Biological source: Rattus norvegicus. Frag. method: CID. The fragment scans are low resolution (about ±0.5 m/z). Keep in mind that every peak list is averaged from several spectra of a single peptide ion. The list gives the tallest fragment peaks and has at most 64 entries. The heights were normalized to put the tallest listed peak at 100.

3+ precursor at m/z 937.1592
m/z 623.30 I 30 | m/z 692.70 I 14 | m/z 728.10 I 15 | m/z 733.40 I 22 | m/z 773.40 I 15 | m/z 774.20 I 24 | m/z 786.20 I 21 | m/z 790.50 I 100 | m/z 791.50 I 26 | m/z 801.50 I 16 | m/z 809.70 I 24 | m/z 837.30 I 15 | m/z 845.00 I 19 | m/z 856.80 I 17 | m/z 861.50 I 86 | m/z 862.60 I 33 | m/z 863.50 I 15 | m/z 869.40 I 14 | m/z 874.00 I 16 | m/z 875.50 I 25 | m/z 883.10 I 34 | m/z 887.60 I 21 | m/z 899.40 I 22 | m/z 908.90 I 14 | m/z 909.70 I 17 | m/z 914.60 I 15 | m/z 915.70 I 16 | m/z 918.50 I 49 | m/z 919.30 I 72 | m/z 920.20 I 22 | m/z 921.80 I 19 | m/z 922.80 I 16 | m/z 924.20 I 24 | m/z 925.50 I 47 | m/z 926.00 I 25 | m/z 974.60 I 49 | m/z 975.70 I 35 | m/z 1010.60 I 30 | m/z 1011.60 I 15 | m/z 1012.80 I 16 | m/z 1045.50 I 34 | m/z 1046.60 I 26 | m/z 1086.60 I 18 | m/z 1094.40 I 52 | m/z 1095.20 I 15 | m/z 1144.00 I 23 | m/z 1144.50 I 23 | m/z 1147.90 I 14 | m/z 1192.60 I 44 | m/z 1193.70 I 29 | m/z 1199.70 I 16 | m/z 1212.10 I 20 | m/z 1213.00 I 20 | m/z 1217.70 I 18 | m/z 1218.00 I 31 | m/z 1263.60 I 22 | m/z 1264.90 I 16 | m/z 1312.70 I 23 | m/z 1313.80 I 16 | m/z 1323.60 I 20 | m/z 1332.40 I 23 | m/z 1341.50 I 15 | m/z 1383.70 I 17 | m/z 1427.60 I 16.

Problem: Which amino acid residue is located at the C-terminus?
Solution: K (lysine).

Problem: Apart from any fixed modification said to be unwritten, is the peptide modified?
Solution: No, none to report.

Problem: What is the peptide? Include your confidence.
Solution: GGAGGSHVYTKALLAYAFALAGNQDTKK, 99%

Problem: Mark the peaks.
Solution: 733.40 -> y(6), 790.50 -> y(7), 861.50 -> y(8), 974.60 -> y(9), 1045.50 -> y(10), 1192.60 -> y(11), 1263.60 -> y(12), 1012.80 -> y(19)++, 1094.40 -> y(20)++, 1144.00 -> y(21)++, 1212.10 -> y(22)++, 899.40 -> y(26)+++, 623.30 -> b(8), 786.20 -> b(9), 887.60 -> b(10), 1086.60 -> b(12), 1199.70 -> b(13), 1383.70 -> b(15), 692.70 -> b(15)++, 809.70 -> b(17)++, 883.10 -> b(18)++, 1010.60 -> b(21)++, 1218.00 -> b(25)++, 1332.40 -> b(27)++, 869.40 -> b(10)-H2O, 918.50 -> b(19)++ or y(27)+++, 1312.70 -> b(14) or y(25)++, 791.50 -> y(7) iso1, 975.70 -> y(9) iso1, 1046.60 -> y(10) iso1, 1193.70 -> y(11) iso1

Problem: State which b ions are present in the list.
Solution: b8, b9, b10, b12, b13, b15, b17, b18, b21, b25 and b27.

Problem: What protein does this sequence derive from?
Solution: Alpha-2-macroglobulin (A2m, P06238), residues 1135 to 1162.